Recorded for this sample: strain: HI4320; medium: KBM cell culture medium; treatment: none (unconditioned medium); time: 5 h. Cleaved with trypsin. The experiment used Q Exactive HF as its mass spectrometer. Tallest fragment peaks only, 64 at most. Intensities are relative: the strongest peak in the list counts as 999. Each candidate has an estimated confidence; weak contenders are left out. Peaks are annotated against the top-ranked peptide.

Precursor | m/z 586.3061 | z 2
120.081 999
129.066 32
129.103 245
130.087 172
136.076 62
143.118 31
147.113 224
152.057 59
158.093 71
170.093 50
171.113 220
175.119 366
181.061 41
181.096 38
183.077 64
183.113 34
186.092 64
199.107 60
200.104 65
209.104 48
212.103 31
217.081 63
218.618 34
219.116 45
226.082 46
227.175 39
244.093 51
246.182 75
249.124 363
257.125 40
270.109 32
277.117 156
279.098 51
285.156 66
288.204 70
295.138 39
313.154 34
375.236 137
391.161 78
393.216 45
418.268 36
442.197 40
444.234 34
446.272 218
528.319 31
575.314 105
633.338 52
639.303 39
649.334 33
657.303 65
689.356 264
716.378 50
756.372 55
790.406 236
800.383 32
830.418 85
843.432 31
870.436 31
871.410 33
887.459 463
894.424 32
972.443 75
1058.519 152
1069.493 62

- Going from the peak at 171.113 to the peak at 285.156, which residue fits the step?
  Difference 114.043, in line with asparagine (N) (residue mass 114.043).

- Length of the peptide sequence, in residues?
  Length: 11 residues.

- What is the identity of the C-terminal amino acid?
  Arginine [R].

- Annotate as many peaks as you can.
  y(1) = 175.119, y(2) = 288.204, y(3) = 375.236, y(4) = 446.272, y(5) = 575.314, y(6) = 689.356, y(7) = 790.406, y(8) = 887.459, y(8)²⁺ = 444.234, y(10) = 1058.519, b(2) = 171.113, b(3) = 285.156, y(1)-NH3 = 158.093, y(8)-NH3 = 870.436, a(2) = 143.118, int(PTNE) = 442.197

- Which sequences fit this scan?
  IGNPTNEASIR [confident, 99%]

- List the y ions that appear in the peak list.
  y1, y2, y3, y4, y5, y6, y7, y8 and y10.

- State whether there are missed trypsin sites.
  None present.